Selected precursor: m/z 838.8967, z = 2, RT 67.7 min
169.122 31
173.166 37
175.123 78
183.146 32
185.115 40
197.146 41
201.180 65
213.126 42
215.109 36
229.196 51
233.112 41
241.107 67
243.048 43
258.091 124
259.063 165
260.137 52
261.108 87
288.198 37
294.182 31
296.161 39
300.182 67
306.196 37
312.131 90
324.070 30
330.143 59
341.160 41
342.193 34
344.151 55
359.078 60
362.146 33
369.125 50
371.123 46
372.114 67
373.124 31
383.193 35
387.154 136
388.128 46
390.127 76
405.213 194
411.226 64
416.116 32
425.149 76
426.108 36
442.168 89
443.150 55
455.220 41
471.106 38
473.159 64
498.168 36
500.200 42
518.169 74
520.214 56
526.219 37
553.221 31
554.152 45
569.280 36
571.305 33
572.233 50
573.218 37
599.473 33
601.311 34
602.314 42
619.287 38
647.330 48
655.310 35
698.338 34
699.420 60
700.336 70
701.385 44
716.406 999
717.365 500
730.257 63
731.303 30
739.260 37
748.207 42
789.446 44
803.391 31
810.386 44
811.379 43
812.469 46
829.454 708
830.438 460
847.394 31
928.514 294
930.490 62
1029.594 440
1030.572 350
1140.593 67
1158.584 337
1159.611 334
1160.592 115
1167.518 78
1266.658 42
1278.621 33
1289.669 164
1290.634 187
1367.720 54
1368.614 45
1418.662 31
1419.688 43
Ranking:
1) GAEEMETVIPVDVMR with an M+1 precursor [low, 40%]
Measured neutral mass: 1675.779 Da (M+1 peak)
Peak identities: y1 (175.123); b4-H2O (369.125); int EEM-H2O (372.114); int EEM-H2O 13C (373.124); b4 (387.154); int EEM (390.127); y3 (405.213); int PVDV (411.226); b5-H2O (500.200); b5 (518.169); y10-NH3²⁺ (571.305); y5-H2O (601.311); y5-NH3 (602.314); y6-H2O (698.338); b7-H2O (730.257); y7 (829.454); y8 (928.514); y9 (1029.594); y10-H2O (1140.593); y10 (1158.584); y11 (1289.669); y12 (1418.662); y12 13C (1419.688)

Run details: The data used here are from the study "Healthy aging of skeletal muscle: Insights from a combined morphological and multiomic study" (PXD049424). This one is from Homo sapiens. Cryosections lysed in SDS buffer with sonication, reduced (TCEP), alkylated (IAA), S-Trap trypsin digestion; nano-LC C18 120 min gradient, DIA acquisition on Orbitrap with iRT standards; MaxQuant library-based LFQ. Experimental condition: material: skeletal muscle biopsy; clinical group: healthy (no neuromuscular disorder); extract: whole tissue protein lysate, tryptic digest. The protease used was trypsin. The peptide ions were fragmented by HCD; the mass spectrometer was Orbitrap Fusion Lumos.